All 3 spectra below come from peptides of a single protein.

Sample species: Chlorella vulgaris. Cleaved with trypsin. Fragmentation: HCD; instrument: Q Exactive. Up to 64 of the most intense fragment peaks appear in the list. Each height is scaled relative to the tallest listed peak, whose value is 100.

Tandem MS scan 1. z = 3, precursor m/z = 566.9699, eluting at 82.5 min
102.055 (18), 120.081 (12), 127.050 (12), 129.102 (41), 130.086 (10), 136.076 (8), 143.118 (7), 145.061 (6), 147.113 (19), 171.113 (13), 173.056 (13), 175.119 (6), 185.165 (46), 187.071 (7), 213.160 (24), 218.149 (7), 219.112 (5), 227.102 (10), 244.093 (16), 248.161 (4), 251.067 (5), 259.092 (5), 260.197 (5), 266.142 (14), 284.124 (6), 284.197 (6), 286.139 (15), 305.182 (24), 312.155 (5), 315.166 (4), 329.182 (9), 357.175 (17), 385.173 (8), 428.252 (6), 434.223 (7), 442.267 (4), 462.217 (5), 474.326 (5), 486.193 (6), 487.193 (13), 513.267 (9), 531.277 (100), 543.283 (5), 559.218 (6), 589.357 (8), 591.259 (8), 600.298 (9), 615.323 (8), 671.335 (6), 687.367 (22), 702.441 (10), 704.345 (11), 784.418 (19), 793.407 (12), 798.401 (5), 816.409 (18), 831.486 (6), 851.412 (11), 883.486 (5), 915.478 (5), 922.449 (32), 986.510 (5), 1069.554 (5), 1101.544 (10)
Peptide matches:
* IGDAIKDAVEGVPEGTK (confidence 99%)
Ion assignments: {"102.06": "imm. E", "129.10": "y(1)-H2O", "130.09": "y(1)-NH3", "143.12": "a(2)", "147.11": "y(1)", "171.11": "b(2)", "187.07": "internal DA", "227.10": "internal PE", "244.09": "internal GDA", "248.16": "y(2)", "266.14": "y(5)++", "284.12": "internal PEG", "286.14": "b(3)", "305.18": "y(3)", "315.17": "internal KDA", "329.18": "a(4)", "357.18": "b(4)", "385.17": "internal PEGT", "428.25": "internal DAIK", "434.22": "y(4)", "513.27": "y(5)-H2O", "531.28": "y(5)", "615.32": "y(12)++", "687.37": "y(7)", "784.42": "b(8)", "793.41": "y(16)++", "798.40": "y(8)-H2O", "816.41": "y(8)", "883.49": "b(9)", "915.48": "y(9)", "986.51": "y(10)", "1069.55": "b(11)", "1101.54": "y(11)"}
Likely interfering peptide: GDEELDTLIK [z=2] - b(2) 173.06, y(2) 260.20, y(4) 474.33, y(5) 589.36, y(6) 702.44, y(7) 831.49

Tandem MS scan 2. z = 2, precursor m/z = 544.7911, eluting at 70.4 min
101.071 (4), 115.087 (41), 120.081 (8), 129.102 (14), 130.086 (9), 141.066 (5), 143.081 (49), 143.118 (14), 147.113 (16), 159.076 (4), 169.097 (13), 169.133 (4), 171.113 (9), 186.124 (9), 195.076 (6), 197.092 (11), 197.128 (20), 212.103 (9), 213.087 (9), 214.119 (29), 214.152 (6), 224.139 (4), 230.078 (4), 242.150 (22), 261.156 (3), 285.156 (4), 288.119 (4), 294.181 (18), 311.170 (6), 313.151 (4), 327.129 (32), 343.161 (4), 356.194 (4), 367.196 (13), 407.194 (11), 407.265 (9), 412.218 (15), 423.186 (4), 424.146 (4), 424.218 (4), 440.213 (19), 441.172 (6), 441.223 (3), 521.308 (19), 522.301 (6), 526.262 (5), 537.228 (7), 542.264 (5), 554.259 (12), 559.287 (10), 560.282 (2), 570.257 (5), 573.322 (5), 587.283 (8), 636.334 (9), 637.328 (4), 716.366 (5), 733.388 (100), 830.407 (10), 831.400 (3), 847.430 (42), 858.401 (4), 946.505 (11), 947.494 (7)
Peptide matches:
* AAVNPDNLFK (confidence 99%)
Ion assignments: {"115.09": "a(2)", "120.08": "imm. F", "129.10": "y(1)-H2O", "130.09": "y(1)-NH3", "143.08": "b(2)", "143.12": "internal AV-CO", "147.11": "y(1)", "171.11": "internal AV", "186.12": "internal VN-CO", "212.10": "internal NP", "213.09": "internal PD", "214.12": "internal VN", "214.15": "a(3)", "224.14": "b(3)-H2O", "230.08": "internal DN", "242.15": "b(3)", "285.16": "internal AVN", "294.18": "y(2)", "311.17": "internal VNP", "327.13": "internal NPD", "343.16": "internal DNL", "356.19": "b(4)", "367.20": "y(6)++", "407.27": "y(3)", "424.22": "y(7)++", "440.21": "internal PDNL", "441.17": "internal NPDN", "521.31": "y(4)", "587.28": "internal PDNLF", "636.33": "y(5)", "716.37": "y(6)-NH3", "733.39": "y(6)", "830.41": "y(7)-NH3", "847.43": "y(7)", "946.51": "y(8)"}

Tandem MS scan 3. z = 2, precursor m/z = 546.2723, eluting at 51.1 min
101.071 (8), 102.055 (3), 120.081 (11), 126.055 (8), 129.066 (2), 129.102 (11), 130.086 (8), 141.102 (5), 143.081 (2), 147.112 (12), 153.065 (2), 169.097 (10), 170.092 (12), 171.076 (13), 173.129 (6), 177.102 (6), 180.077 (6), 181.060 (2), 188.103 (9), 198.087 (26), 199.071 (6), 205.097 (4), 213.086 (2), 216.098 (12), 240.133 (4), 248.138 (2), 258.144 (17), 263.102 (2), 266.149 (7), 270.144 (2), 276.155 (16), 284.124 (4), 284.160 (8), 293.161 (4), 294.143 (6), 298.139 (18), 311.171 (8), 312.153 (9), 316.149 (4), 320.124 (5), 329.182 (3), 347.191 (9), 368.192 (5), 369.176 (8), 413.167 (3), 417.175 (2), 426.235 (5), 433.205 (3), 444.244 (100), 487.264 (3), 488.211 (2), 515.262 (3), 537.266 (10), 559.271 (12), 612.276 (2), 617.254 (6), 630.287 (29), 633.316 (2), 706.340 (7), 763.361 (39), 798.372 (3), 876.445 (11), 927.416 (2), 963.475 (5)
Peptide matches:
* QSIGFDPAEK (confidence 99%)
Ion assignments: {"101.07": "a(1)", "102.06": "imm. E", "120.08": "imm. F", "129.10": "y(1)-H2O", "130.09": "y(1)-NH3", "141.10": "internal PA-CO", "147.11": "y(1)", "169.10": "internal PA", "177.10": "internal GF-CO", "188.10": "a(2)", "198.09": "b(2)-H2O", "199.07": "b(2)-NH3", "205.10": "internal GF", "213.09": "internal DP", "216.10": "b(2)", "258.14": "y(2)-H2O", "263.10": "internal FD", "276.16": "y(2)", "284.12": "internal DPA", "298.14": "internal PAE", "311.17": "b(3)-H2O", "312.15": "b(3)-NH3", "320.12": "internal GFD", "329.18": "b(3)", "347.19": "y(3)", "368.19": "b(4)-H2O", "369.18": "b(4)-NH3", "413.17": "internal DPAE", "417.18": "internal GFDP", "426.24": "y(4)-H2O", "433.21": "internal IGFD", "444.24": "y(4)", "515.26": "b(5)-H2O", "537.27": "parent-H2O++", "559.27": "y(5)", "630.29": "b(6)-H2O", "706.34": "y(6)", "763.36": "y(7)", "798.37": "b(8)-H2O", "876.45": "y(8)", "927.42": "b(9)-H2O", "963.48": "y(9)"}

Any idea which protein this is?
Antifreeze protein (D9Q98_007846, A0A9D4THN4).

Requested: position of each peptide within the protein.
QSIGFDPAEK (118-127), IGDAIKDAVEGVPEGTK (135-151), AAVNPDNLFK (266-275).

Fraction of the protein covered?
Coverage = 37/276 residues = 13%.